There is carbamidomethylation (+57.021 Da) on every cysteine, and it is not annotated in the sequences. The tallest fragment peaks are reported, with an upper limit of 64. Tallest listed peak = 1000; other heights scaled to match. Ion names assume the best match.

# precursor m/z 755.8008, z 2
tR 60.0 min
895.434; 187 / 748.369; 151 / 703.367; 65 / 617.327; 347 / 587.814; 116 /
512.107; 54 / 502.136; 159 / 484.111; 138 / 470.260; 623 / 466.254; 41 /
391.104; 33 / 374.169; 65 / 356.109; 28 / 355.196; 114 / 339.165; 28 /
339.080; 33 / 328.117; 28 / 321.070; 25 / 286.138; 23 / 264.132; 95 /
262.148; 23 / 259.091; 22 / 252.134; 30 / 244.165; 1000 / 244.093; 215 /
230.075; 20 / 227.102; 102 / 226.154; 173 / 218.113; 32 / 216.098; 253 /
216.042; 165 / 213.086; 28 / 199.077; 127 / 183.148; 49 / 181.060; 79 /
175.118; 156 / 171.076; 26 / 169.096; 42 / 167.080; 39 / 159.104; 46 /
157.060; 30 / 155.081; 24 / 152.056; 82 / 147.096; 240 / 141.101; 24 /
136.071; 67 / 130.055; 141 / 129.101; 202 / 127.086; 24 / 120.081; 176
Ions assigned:
ion	m/z
y2	244.165
y4	470.260
y5	617.327
a2	216.098
b2	244.093
y1-H2O	129.101
y7	895.434
imm. F	120.081
y2-H2O	226.154
imm. Y(ph)	216.042
y6	748.369
y3-H2O	355.196
int(PE)	227.102
int(FPE)	374.169
int(Y[+79.9663]F)	391.104
b3-NH3	356.109
int(EE)	259.091
Sequence: NEEY[+79.9663]FMFPEPK
Chance of being right: 99%
Close rivals: nothing close
Molecular formula: C67H92N13O23PS; Calculated monoisotopic mass: 1509.5887 Da; Share of listed intensity explained: 64%; Bonds covered: 6 of 10; Precursor neutral mass: 1509.587 Da; Stretches of unproven order: N1-E2, E3-Y4, P8-E9, P10-K11

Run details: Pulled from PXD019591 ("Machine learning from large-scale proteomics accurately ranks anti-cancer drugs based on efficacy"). The biological source of the sample is Homo sapiens. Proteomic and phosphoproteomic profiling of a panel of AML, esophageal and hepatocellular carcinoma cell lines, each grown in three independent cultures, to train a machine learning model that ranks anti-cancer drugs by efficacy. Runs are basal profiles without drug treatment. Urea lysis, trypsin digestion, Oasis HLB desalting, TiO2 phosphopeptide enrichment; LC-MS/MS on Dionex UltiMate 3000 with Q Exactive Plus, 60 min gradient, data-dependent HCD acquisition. Proteins were proteolysed with trypsin. Recorded on Q Exactive Plus.